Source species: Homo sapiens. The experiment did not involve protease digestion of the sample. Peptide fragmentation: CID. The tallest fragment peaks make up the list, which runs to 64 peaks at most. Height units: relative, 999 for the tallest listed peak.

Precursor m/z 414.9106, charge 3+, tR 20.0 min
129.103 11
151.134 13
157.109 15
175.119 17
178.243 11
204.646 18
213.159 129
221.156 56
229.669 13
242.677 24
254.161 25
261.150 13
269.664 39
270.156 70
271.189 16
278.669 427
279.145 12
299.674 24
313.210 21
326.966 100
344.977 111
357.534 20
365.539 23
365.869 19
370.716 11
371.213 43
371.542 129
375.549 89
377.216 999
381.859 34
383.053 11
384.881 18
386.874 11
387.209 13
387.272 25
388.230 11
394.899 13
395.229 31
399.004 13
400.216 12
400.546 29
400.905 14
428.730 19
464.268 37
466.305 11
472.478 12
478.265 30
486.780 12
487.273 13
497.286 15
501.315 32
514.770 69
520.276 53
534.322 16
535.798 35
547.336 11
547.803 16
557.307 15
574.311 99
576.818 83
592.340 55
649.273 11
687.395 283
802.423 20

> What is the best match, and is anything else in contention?
RRKDWNVRL
Confidence in the match: confident

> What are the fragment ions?
157.109 -> b2²⁺, 221.156 -> b3²⁺, 269.664 -> b4-H2O²⁺, 270.156 -> b4-NH3²⁺, 278.669 -> b4²⁺, 313.210 -> b2, 387.272 -> y3, 428.730 -> b6²⁺, 478.265 -> b7²⁺, 501.315 -> y4, 547.803 -> b8-NH3²⁺, 687.395 -> y5, 802.423 -> y6

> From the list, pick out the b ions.
b2, b3, b4, b6 and b7.

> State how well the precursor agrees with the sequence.
That is an error of -0.4 ppm, since the calculated m/z is 414.9108.